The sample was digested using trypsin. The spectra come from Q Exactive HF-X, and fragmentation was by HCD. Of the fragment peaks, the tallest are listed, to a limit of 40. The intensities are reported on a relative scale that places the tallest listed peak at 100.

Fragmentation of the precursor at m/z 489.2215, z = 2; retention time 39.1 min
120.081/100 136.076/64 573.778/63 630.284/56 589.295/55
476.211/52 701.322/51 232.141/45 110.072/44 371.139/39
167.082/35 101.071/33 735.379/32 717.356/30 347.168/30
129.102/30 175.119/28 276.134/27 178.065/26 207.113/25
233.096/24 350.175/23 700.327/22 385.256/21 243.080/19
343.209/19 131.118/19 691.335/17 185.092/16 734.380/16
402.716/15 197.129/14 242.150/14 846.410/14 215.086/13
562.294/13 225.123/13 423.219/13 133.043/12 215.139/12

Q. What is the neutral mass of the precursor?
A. Neutral mass = 2 × (m/z − 1.00728) = 976.428 Da.

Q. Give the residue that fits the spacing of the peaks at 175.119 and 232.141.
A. Here the gap is 57.022, a match for glycine (G) with its residue mass of 57.021.

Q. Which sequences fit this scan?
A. EMQLEDGR, probability 0.99

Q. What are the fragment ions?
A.
| m/z | ion |
|---|---|
| 101.071 | imm(Q) |
| 175.119 | y1 |
| 232.141 | y2 |
| 233.096 | a2 |
| 243.080 | b2-H2O |
| 347.168 | y3 |
| 350.175 | y6-H2O(2+) |
| 371.139 | b3-H2O |
| 476.211 | y4 |
| 589.295 | y5 |
| 700.327 | y6-NH3 |
| 717.356 | y6 |

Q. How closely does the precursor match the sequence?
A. Using the theoretical m/z of 489.2215, one obtains an error of +0.1 ppm.

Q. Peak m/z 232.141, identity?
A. Peak at m/z 232.141, assigned y2: the last 2 residues (GR), charge 1+.